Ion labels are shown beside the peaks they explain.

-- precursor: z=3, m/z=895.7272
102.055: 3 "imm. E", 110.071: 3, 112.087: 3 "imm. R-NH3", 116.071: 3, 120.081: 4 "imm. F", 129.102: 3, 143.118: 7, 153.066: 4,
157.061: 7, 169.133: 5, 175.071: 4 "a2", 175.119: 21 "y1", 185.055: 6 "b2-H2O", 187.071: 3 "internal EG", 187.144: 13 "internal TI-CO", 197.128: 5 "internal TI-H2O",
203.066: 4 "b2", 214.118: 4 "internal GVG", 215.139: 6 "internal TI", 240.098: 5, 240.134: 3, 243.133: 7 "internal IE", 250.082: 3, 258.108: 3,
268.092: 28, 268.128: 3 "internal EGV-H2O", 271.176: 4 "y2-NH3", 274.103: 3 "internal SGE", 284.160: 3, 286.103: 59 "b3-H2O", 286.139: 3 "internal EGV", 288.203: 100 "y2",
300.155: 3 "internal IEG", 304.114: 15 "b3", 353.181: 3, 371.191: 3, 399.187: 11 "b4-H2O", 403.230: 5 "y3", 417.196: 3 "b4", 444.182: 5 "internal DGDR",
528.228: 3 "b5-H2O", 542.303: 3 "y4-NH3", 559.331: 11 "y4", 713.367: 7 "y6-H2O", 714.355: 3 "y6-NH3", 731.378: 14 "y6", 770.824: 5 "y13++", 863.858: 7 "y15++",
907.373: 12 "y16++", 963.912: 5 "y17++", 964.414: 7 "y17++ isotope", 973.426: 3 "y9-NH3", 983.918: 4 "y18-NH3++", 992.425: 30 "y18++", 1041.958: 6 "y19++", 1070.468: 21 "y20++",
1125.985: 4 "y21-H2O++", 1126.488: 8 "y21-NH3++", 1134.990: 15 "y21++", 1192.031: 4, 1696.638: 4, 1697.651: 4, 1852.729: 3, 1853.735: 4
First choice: DSTIEGVGISGEFC[Carbamidomethyl]ENSGDGDRDIR - confident
Mods: carbamidomethylation on C14 | Elemental formula: C107H169N33O46S | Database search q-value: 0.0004 | Residues the ladder does not order: D1-S2, G11-E12, F13-D19, G20-D21

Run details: Organism(s): Mus musculus. Sample details: strain: CD1; material: plasma; extract: heparin-bound fraction; health: normal pancreas. The protease here was trypsin. Instrument used: Q Exactive.